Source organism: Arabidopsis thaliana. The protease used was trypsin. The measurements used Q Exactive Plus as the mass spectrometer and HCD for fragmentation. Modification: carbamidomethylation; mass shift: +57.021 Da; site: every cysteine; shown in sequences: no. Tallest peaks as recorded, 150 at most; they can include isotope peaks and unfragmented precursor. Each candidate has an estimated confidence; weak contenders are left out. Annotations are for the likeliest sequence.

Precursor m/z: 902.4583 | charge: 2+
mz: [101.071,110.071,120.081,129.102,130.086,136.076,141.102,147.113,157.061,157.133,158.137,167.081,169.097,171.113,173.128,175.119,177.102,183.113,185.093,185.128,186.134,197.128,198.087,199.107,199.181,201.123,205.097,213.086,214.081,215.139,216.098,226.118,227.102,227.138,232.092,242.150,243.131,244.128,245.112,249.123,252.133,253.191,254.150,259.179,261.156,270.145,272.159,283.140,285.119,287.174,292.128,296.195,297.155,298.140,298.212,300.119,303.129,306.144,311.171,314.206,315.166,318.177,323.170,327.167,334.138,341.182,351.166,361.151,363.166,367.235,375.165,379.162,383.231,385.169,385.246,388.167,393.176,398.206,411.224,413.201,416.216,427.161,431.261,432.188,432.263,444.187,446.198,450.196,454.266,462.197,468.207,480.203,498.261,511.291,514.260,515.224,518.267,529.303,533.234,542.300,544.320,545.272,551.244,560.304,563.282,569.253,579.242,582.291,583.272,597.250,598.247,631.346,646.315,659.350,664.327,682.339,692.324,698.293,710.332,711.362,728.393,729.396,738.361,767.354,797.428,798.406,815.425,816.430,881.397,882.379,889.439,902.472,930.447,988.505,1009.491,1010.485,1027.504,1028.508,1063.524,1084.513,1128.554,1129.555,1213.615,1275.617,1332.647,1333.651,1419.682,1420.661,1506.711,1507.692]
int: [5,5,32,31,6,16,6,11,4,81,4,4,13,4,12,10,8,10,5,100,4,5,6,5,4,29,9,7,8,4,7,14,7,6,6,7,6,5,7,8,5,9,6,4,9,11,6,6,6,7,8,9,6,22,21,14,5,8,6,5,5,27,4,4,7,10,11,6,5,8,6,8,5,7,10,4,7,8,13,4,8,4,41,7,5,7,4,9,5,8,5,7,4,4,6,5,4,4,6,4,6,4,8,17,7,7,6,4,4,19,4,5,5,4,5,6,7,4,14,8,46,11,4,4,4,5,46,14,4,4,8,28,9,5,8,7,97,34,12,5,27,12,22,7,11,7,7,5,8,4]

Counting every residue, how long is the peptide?
Residues: 18.

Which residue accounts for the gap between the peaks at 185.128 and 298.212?
The spacing of 113.084 matches leucine or isoleucine (L/I), whose residue mass is 113.084.

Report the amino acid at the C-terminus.
K, lysine.

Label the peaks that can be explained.
b2 = 185.128, y10 = 1027.504, a2 = 157.133, y7 = 728.393, y8 = 815.425, y4 = 431.261, y10 iso1 = 1028.508, imm. F = 120.081, y1-H2O = 129.102, int IS = 201.123, y11 = 1128.554, y3 = 318.177, int PAE = 298.140, b3 = 298.212, int PDSPAE = 597.250, y5 = 560.304, y8 iso1 = 816.430, int PDS = 300.119, int PAEL = 411.224, int PA = 169.097, int IS-CO = 173.128, y11 iso1 = 1129.555, y1 = 147.113, y13 = 1332.647, y7 iso1 = 729.396, int IS-H2O = 183.113, b4 = 385.246, int IIS-H2O = 296.195, y9 = 930.447, y2 = 261.156, int GF = 205.097, y10-H2O = 1009.491, y15 = 1506.711, int SGF = 292.128, int SSG-H2O = 214.081, b4-H2O = 367.235, int GFT = 306.144, y7-NH3 = 711.362, int FT = 249.123, int GF-CO = 177.102, int SSGF = 379.162, int SPAE = 385.169, int SGFT = 393.176, y12 = 1275.617, y13 iso1 = 1333.651, y14 = 1419.682, int PD = 213.086, int SSG = 232.092, int PA-CO = 141.102, y1-NH3 = 130.086, y10^2 = 514.260, int SP = 185.093, int TP = 199.107, int PDSPA = 468.207, y6 = 631.346, int IIS = 314.206, y8-NH3 = 798.406, y4 iso1 = 432.263, b5-H2O = 454.266, y2-NH3 = 244.128, int PAELGN = 582.291, int LG = 171.113, a2 iso1 = 158.137, b2 iso1 = 186.134, b6-H2O = 511.291, b6 = 529.303, int SP-H2O = 167.081

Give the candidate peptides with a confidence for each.
AIISSGFTPDSPAELGNK (prob. 0.99)

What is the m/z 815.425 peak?
m/z 815.425 = y8; the last 8 residues (SPAELGNK), charge 1+.

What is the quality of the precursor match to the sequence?
Taking 902.4598 as the calculated m/z, the error equals -1.7 ppm.

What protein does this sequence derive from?
Heat shock protein 90-5, chloroplastic (HSP90-5, Q9SIF2), residues 711 to 728; it is shared, with other genes numbering 1.